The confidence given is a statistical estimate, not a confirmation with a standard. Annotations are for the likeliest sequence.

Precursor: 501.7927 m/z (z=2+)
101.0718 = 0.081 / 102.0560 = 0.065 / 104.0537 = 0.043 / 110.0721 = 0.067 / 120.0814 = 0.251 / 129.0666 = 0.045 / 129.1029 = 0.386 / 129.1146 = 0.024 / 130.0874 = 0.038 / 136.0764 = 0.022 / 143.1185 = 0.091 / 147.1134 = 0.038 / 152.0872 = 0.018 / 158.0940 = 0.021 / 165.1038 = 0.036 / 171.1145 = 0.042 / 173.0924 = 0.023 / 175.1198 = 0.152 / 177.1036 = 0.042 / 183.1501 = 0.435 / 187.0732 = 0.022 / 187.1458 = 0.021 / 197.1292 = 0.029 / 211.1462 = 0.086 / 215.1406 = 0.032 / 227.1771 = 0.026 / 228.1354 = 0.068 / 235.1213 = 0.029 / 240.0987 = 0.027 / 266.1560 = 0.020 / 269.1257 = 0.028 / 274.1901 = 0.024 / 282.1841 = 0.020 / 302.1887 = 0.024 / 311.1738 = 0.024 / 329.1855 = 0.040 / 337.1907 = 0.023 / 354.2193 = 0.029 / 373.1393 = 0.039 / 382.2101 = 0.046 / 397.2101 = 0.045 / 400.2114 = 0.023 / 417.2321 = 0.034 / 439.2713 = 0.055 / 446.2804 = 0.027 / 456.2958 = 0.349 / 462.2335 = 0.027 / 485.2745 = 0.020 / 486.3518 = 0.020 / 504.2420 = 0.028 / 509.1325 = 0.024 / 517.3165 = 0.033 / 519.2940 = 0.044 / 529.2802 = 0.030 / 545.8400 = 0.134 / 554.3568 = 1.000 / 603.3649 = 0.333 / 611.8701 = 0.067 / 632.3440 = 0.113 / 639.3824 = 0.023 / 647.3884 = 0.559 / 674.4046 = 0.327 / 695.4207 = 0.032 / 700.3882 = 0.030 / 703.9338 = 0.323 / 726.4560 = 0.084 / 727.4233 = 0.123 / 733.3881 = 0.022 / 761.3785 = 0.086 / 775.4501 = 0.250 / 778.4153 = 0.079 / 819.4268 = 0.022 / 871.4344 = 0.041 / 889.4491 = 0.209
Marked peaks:
mz,ion
120.0814,immonium F
129.1146,immonium R
158.0940,y1-NH3
175.1198,y1
228.1354,b3
282.1841,internal PAL
302.1887,y5++
311.1738,b4-H2O
329.1855,b4
382.2101,b5-H2O
439.2713,y4-NH3
456.2958,y4
529.2802,b6-H2O
603.3649,y5
674.4046,y6
775.4501,y7
Top hit: GGLTAFPALR (prob. 99%)
Mass error: +5.0 ppm
Backbone bonds with an ion: 5 of 9
Observed mass: 1001.571 Da

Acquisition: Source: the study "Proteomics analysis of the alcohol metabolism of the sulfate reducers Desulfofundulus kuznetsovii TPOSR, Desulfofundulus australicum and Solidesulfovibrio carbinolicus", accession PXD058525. Conditions of this sample: material: cells; genotype: wild type; treatment: electron donor: methanol; dose: 20 mM; medium: sulfate basal medium with cobalt and vitamin B12; time: mid-exponential phase. The enzyme used for digestion was trypsin. Spectra from Orbitrap Exploris 480, fragmentation method HCD.